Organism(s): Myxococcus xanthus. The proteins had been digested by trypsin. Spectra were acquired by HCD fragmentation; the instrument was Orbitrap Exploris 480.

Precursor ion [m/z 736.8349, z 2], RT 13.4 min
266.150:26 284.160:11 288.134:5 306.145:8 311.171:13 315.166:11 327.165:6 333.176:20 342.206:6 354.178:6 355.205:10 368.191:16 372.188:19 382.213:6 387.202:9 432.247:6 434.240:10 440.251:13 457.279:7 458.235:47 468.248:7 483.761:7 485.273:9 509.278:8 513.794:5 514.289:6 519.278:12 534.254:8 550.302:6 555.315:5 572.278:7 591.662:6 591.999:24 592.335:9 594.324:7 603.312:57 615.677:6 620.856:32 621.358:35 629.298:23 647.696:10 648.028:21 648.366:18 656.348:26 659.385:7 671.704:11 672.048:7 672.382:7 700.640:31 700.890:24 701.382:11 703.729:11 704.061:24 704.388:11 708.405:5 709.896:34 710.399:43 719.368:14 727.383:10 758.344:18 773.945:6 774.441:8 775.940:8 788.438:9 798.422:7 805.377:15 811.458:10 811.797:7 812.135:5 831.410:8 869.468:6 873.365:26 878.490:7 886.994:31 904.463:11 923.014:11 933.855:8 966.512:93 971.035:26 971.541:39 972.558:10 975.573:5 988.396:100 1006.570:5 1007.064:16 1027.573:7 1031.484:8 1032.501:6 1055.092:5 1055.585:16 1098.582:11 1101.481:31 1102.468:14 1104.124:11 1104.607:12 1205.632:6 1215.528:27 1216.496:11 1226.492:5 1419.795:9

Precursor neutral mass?
1471.655 Da, found by subtracting 1.00728 from the m/z and multiplying the difference by 2.

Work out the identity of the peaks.
458.24: y4
572.28: y5 +N
629.30: y6 +G
758.34: y7 +E
873.37: y8 +D
988.40: y9 +D
1101.48: y10 +I
1215.53: y11 +N
372.19: b4
485.27: b5 +I
354.18: b4-H2O
468.25: b5-NH3
457.28: a5
315.17: internal SIN

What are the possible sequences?
GSINIDDEGNPGER
Assignment confidence: 99%

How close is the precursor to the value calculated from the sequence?
Error in ppm: +0.9 (calculated m/z 736.8342).

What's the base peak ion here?
You are looking at y9 at m/z 988.396, which corresponds to the last 9 residues (DDEGNPGER), charge 1+.

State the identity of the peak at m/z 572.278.
At m/z 572.278 the ion is y5, which denotes the last 5 residues (NPGER), charge 1+.